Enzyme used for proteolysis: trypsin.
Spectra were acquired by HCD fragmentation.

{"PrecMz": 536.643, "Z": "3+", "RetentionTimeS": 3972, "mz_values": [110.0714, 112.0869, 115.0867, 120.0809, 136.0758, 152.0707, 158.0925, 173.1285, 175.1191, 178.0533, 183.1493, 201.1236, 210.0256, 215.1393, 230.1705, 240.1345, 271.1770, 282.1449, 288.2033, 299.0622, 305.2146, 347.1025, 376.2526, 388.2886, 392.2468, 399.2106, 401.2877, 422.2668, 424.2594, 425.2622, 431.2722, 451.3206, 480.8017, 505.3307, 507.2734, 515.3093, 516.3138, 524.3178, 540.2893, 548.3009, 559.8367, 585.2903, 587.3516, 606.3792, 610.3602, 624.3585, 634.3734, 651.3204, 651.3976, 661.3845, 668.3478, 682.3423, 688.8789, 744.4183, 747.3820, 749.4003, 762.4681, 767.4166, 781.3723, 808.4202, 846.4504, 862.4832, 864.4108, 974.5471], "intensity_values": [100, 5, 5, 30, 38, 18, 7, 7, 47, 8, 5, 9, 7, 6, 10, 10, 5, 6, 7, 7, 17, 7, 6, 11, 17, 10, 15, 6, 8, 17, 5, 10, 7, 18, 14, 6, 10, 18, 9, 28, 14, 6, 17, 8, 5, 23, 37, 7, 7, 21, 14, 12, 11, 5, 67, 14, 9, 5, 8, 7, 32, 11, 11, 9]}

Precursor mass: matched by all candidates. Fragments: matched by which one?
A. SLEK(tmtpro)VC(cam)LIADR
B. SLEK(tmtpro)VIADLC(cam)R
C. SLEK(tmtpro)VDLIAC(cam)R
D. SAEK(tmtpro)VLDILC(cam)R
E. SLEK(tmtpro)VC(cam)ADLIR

E, sequence SLEK(tmtpro)VC(cam)ADLIR. Matching the b and y ions to the spectrum gives 7 for A, 6 for B, 6 for C, 1 for D and 10 for E.

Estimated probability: 0.99
Ion assignments:
m/z 112.0869: R-NH3 immonium
m/z 158.0925: y1-NH3
m/z 173.1285: a2
m/z 175.1191: y1
m/z 201.1236: b2
m/z 271.1770: y2-NH3
m/z 288.2033: y2
m/z 305.2146: whole tag
m/z 347.1025: int. C(cam)AD
m/z 401.2877: y3
m/z 422.2668: b5-H2O^2+
m/z 431.2722: b5^2+
m/z 516.3138: y4
m/z 587.3516: y5
m/z 747.3820: y6
m/z 762.4681: b4
m/z 846.4504: y7